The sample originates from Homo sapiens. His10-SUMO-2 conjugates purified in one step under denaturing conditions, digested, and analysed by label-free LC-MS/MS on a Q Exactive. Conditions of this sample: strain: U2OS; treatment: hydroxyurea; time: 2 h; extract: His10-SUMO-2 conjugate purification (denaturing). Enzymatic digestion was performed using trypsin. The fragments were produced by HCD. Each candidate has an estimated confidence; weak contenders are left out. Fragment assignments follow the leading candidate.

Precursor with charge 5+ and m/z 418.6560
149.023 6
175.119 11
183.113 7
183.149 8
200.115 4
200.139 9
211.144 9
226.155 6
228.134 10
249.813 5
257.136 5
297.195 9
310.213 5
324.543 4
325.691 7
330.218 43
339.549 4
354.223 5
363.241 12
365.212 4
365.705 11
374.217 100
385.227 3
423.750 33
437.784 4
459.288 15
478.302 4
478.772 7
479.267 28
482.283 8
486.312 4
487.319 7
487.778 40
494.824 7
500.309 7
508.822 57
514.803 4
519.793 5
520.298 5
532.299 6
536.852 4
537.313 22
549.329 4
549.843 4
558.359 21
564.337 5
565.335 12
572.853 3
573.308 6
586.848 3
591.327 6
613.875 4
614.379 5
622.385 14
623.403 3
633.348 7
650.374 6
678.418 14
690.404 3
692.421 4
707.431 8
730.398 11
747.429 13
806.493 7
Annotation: y1 (175.119) | y4 (549.329) | y5 (650.374) | y5++ (325.691) | y6 (747.429) | y6++ (374.217) | y6+++ (249.813) | y7++ (423.750) | y8++ (487.778) | y9++ (537.313) | y10++ (586.848) | b1 (200.115) | b2 (257.136) | b4 (482.283) | b6 (707.431) | b6++ (354.223) | b8++ (459.288) | b9++ (508.822) | b9+++ (339.549) | b10++ (558.359) | b11++ (622.385) | y3-NH3 (385.227) | y4-NH3 (532.299) | y5-NH3 (633.348) | y6-NH3 (730.398) | y6-H2O++ (365.212) | y6-NH3++ (365.705) | y8-H2O++ (478.772) | y8-NH3++ (479.267) | b6-NH3 (690.404) | b9-NH3++ (500.309) | b10-NH3++ (549.843) | b11-NH3++ (613.875) | int PL-CO (183.149) | int VQ-CO (200.139) | int PL (211.144) | int PK (226.155) | int VQ (228.134) | int PLV (310.213) | b11-NH3++ iso1 (614.379)
Possible identities:
- [+43.0058]-RGPKPKPLVVQVPTFARR (firm)
Chemical formula: C95H161N31O22 | Bond coverage: 12 of 17 | Protein match: E3 SUMO-protein ligase CBX4 (CBX4, O00257) | Species: Homo sapiens | Measured neutral mass: 2088.244 Da | Residues the ladder does not order: P3-K4, P5-K6, P7-L8, F15-R17